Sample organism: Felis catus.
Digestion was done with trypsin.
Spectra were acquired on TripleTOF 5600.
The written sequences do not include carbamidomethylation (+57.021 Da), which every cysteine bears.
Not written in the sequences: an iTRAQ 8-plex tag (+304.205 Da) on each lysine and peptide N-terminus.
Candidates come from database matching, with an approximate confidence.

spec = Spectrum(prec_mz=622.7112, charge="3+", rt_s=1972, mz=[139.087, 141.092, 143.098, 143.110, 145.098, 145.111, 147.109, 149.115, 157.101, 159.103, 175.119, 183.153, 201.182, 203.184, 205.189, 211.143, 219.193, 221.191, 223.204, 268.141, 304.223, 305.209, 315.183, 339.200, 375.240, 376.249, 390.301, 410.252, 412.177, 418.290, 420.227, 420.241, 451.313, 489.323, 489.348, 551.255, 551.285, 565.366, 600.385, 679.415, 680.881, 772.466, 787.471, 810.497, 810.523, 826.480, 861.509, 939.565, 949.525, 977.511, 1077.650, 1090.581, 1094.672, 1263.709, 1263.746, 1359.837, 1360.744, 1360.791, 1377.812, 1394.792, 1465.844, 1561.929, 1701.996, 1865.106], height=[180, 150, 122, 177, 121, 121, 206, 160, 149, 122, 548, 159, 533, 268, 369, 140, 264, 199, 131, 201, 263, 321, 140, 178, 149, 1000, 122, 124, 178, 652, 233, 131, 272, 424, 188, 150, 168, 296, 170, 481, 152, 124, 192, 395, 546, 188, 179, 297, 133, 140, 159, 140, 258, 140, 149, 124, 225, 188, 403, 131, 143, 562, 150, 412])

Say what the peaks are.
{"175.119": "y1 +R", "600.385": "y5", "810.523": "y7 +PL", "1094.672": "y9 +QR", "1377.812": "y12 +PGE", "376.249": "b1 +A", "772.466": "b5", "1394.792": "b10", "1465.844": "b11 +A", "1077.650": "y9-NH3", "1263.709": "y11-NH3", "1360.791": "y12-NH3", "680.881": "y12-NH3++", "1561.929": "b12-NH3"}

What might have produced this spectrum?
ALPGEQRPLQALIR [99%]

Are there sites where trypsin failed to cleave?
Count: 0.

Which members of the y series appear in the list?
y1, y5, y7, y9 and y12.

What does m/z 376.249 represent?
Identity of m/z 376.249: b1 - the first residue (A), charge 1+.

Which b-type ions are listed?
b1, b5, b10 and b11.